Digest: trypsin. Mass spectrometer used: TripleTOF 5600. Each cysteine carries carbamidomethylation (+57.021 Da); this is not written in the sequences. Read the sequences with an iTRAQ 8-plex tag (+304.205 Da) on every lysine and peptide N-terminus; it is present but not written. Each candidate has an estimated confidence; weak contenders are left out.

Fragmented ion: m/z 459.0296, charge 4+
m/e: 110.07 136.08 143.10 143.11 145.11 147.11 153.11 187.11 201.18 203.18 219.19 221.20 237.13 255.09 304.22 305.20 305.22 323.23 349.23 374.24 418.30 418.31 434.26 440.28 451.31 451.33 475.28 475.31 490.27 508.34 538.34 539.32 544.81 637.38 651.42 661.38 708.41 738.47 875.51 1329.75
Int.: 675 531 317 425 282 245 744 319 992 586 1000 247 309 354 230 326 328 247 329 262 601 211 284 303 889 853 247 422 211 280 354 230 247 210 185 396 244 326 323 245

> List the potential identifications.
* LGADVVVHSISK: 99%

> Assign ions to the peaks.
Imm-H: 110.07
b1: 418.30
y1: 451.33
b2: 475.31
y2: 538.34
b8-H2O²⁺: 539.32
b4: 661.38
y11²⁺: 708.41
y4: 738.47
y5: 875.51

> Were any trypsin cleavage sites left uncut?
There are none.

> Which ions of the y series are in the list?
y1, y2, y4, y5 and y11.

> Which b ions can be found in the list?
b1, b2 and b4.